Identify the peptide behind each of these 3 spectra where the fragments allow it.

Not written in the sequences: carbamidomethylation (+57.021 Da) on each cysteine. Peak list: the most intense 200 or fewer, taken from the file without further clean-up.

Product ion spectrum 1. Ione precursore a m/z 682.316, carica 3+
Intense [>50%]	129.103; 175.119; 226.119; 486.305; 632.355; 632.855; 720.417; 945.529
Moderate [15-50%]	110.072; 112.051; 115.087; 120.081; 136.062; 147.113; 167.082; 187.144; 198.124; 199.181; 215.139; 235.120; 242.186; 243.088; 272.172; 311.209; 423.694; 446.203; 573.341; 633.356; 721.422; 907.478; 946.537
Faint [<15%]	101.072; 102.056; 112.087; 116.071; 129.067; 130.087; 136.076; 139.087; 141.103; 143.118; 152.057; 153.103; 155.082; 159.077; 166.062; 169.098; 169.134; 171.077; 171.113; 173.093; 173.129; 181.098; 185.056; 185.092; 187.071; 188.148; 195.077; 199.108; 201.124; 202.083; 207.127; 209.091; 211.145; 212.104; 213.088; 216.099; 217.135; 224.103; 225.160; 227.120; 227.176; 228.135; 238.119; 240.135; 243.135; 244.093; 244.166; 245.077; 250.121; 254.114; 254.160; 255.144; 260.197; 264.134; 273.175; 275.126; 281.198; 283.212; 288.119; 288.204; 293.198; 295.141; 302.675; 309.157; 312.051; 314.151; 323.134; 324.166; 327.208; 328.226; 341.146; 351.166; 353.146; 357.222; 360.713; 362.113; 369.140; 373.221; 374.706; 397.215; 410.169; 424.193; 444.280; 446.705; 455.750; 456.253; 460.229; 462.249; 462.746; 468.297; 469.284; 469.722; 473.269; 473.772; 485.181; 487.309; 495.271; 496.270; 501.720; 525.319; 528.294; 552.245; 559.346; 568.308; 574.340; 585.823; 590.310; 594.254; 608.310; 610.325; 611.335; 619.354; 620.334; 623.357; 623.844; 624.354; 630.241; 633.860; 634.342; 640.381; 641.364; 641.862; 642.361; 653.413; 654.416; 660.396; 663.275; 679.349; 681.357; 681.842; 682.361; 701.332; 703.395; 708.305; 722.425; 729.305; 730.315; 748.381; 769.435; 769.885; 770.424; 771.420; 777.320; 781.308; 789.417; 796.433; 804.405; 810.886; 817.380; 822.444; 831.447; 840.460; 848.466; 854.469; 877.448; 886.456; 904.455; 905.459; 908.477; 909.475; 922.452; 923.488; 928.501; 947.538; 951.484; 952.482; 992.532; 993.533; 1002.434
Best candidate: KIS(ph)PSDS(ph)PQPQPHPTLR [good, 90%]
Modifications: phosphorylation on S3 and phosphorylation on S7 | Cleavages seen: 10 of 16
What each peak is:
* 101.072 = Q immonium
* 110.072 = H immonium
* 112.087 = R-NH3 immonium
* 175.119 = y1
* 225.160 = b2-NH3
* 242.186 = b2
* 288.204 = y2
* 311.209 = b3-H3PO4
* 360.713 = y6 2+
* 460.229 = internal PQPH
* 468.297 = y4-H2O
* 469.284 = y4-NH3
* 473.269 = y8 2+
* 473.772 = y8 2+ iso1
* 486.305 = y4
* 487.309 = y4 iso1
* 501.720 = b9-H3PO4 2+
* 528.294 = y9-H2O 2+
* 585.823 = y10 2+
* 610.325 = b6-H3PO4
* 620.334 = y11-H3PO4 2+
* 623.357 = y5
* 703.395 = y6-NH3
* 708.305 = b6
* 720.417 = y6
* 721.422 = y6 iso1
* 722.425 = y6 iso2
* 769.885 = y14-H3PO4 2+
* 777.320 = b7-H3PO4
* 831.447 = y7-NH3
* 848.466 = y7
* 928.501 = y8-NH3
* 945.529 = y8
* 946.537 = y8 iso1
* 947.538 = y8 iso2
* 1002.434 = b9-H3PO4

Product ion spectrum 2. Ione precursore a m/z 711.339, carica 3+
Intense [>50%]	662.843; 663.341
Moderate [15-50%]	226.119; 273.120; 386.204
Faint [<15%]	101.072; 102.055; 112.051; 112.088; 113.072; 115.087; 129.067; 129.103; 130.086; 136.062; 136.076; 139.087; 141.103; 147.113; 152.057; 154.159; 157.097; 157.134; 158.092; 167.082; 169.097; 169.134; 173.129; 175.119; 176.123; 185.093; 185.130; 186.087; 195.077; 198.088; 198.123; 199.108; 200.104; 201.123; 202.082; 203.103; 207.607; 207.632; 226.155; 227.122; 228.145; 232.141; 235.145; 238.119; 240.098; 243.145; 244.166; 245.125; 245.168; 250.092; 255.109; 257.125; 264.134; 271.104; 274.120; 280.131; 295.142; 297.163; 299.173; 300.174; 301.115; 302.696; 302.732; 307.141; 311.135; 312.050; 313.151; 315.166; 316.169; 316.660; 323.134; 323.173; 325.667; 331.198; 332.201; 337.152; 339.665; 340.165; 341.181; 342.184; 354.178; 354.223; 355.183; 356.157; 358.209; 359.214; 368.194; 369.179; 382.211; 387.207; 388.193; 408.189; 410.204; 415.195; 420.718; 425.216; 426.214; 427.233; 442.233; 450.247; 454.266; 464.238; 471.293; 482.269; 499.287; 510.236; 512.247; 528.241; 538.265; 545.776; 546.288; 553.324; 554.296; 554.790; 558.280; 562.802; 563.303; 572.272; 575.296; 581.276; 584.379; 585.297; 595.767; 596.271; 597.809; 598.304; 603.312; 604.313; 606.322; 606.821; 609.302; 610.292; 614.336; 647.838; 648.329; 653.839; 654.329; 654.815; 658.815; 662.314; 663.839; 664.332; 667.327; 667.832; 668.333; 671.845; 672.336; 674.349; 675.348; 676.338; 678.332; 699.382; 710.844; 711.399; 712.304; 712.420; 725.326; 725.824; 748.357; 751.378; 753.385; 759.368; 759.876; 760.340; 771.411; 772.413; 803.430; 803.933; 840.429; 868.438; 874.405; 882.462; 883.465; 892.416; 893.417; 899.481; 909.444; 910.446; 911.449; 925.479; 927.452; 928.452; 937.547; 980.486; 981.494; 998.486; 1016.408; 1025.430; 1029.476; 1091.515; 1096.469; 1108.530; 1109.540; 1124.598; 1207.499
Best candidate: ISNAIPSPQQASS(ph)PAGSQSPK [fair, 80%] / ISNAIPSPQQAS(ph)SPAGSQSPK [speculative, 20%]
The fragments leave the site open.
What each peak is under the best match:
* 101.072 = Q immonium
* 129.103 = y1-H2O
* 130.086 = y1-NH3
* 147.113 = y1
* 157.097 = y3-H2O 2+
* 173.129 = a2
* 201.123 = b2
* 226.119 = internal PAG
* 226.155 = y2-H2O
* 227.122 = internal PAG iso1
* 244.166 = y2
* 245.168 = y2 iso1
* 255.109 = internal SNA-H2O
* 273.120 = internal SNA
* 295.142 = internal SPQ-H2O
* 299.173 = internal NAI
* 300.174 = internal NAI iso1
* 313.151 = internal SPQ
* 315.166 = b3
* 316.169 = b3 iso1
* 331.198 = y3
* 332.201 = y3 iso1
* 354.178 = internal PQQ
* 355.183 = internal PQQ iso1
* 358.209 = a4
* 359.214 = a4 iso1
* 368.194 = b4-H2O
* 369.179 = b4-NH3
* 386.204 = b4
* 387.207 = b4 iso1
* 410.204 = internal PSPQ
* 415.195 = internal QQAS
* 420.718 = y9-H3PO4 2+
* 425.216 = internal PQQA
* 442.233 = y4-NH3
* 471.293 = a5
* 499.287 = b5
* 512.247 = internal PQQAS
* 528.241 = internal PAGSQS
* 538.265 = internal PSPQQ
* 546.288 = y5
* 585.297 = y6-H2O
* 603.312 = y6
* 604.313 = y6 iso1
* 609.302 = internal PSPQQA
* 674.349 = y7
* 675.348 = y7 iso1
* 676.338 = y14-H3PO4 2+
* 725.326 = y14 2+
* 725.824 = y14 2+ iso1
* 753.385 = y8-H2O
* 840.429 = y9-H3PO4
* 927.452 = y10-H3PO4
* 928.452 = y10-H3PO4 iso1
* 998.486 = y11-H3PO4
* 1025.430 = y10
* 1096.469 = y11
* 1207.499 = y12-NH3

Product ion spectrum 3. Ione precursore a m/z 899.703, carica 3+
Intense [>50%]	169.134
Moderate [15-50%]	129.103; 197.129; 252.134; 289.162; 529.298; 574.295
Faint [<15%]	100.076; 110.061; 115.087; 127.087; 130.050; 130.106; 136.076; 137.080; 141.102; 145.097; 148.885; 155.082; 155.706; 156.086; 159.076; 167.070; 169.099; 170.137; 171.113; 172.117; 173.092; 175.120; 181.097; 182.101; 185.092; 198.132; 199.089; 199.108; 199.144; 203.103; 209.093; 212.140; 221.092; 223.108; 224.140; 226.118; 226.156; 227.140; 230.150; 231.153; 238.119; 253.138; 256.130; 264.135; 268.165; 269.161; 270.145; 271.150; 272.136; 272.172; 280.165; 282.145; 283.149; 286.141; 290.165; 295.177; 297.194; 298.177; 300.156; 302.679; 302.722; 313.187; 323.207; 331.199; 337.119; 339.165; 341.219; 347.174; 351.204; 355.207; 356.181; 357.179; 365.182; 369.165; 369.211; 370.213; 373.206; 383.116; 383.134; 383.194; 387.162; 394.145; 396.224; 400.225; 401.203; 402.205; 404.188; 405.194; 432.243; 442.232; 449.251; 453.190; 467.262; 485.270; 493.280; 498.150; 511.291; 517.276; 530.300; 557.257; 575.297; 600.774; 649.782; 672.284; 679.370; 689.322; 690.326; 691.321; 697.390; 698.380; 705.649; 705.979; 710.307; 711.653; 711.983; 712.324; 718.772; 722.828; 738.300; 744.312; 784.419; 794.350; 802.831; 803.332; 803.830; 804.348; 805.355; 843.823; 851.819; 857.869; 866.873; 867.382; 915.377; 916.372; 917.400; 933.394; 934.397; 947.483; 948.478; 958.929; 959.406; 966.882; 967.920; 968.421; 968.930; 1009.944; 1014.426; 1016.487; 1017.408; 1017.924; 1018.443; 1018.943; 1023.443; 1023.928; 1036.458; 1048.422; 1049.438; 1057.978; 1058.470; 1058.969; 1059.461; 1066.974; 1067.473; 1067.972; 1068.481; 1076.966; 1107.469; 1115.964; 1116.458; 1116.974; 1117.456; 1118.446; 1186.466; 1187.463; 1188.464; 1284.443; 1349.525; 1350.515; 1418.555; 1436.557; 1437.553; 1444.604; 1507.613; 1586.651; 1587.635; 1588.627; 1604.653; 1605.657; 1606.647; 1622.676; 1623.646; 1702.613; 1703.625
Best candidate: ATPVPTTTKPAS(ph)YS(ph)SDEDDGIDNR [speculative, 25%] / ATPVPTTTKPAS(ph)YSS(ph)DEDDGIDNR [speculative, 15%] / ATPVPTTTKPASYS(ph)S(ph)DEDDGIDNR [speculative, 15%] / ATPVPTTTKPASY(ph)S(ph)SDEDDGIDNR [speculative, 10%]
The fragments leave the site open.
What each peak is under the best match:
* 136.076 = Y immonium
* 137.080 = Y immonium iso1
* 145.097 = a2
* 155.082 = b2-H2O
* 156.086 = b2-H2O iso1
* 173.092 = b2
* 175.120 = y1
* 252.134 = b3-H2O
* 253.138 = b3-H2O iso1
* 270.145 = b3
* 271.150 = y2-H2O
* 272.136 = y2-NH3
* 280.165 = internal TPV-H2O
* 282.145 = internal PTT-H2O
* 283.149 = internal PTT-H2O iso1
* 286.141 = internal DGI
* 289.162 = y2
* 290.165 = y2 iso1
* 297.194 = internal KPA
* 298.177 = internal TPV
* 300.156 = internal PTT
* 313.187 = internal TTK-H2O
* 331.199 = internal TTK
* 341.219 = a4
* 351.204 = b4-H2O
* 369.211 = b4
* 370.213 = b4 iso1
* 387.162 = y3-NH3
* 401.203 = internal PTTT
* 402.205 = internal PTTT iso1
* 404.188 = y3
* 405.194 = y3 iso1
* 432.243 = internal TTTK
* 449.251 = b9 2+
* 517.276 = y4
* 529.298 = internal PTTTK
* 530.300 = internal PTTTK iso1
* 574.295 = y5
* 575.297 = y5 iso1
* 689.322 = y6
* 690.326 = y6 iso1
* 804.348 = y7
* 805.355 = y7 iso1
* 851.819 = y15-H3PO4 2+
* 915.377 = y8-H2O
* 916.372 = y8-NH3
* 933.394 = y8
* 934.397 = y8 iso1
* 1048.422 = y9
* 1115.964 = y20-H3PO4 2+
* 1116.458 = y20-H3PO4 2+ iso1
* 1284.443 = y11-H2O
* 1702.613 = y15-H3PO4
* 1703.625 = y15-H3PO4 iso1

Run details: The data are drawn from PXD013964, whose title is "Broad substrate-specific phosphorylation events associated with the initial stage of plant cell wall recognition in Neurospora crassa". The sample was taken from Neurospora crassa. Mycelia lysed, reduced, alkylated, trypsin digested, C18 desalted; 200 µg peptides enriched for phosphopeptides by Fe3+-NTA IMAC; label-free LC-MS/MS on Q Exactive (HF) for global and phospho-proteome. Protein digestion was performed with trypsin.